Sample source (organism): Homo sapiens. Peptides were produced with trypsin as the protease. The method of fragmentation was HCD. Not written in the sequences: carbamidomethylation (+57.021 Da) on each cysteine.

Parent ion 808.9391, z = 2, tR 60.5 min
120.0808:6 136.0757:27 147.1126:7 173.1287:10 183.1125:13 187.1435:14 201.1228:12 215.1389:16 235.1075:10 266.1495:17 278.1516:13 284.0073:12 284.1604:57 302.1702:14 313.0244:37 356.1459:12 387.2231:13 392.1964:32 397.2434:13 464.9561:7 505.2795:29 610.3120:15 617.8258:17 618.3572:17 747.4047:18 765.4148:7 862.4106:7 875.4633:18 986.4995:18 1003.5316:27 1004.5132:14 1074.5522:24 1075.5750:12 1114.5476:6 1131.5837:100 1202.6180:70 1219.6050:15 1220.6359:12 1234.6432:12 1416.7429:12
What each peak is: {"y1 +K": 147.11, "y2 +M": 278.15, "y3 +N": 392.20, "y4 +L": 505.28, "y5 +L": 618.36, "y6 +E": 747.40, "y7 +Q": 875.46, "y8 +Q": 1003.53, "y9 +A": 1074.55, "y10 +G": 1131.58, "y11 +A": 1202.62, "y13 +TL": 1416.74, "b2 +VT": 201.12, "b3 +T": 302.17, "y8-NH3": 986.50, "y10-NH3": 1114.55, "b2-H2O": 183.11, "b3-H2O": 284.16, "b4-H2O": 397.24, "a2": 173.13, "int(TL-CO)": 187.14, "int(TL)": 215.14, "int(TTLA)": 387.22}
Proposed peptides:
1. VTTLAGAQQELLNMK	0.99
Chemical formula: C69H121N19O23S
Monoisotopic mass: 1615.8603 Da
Precursor error: +2.0 ppm
Matched intensity: 70%
Cleavages seen: 13 of 14
Source protein: Coiled-coil domain-containing protein 107 (CCDC107, Q8WV48)
Species: Homo sapiens
Order not fixed by the main ion series: V1-T2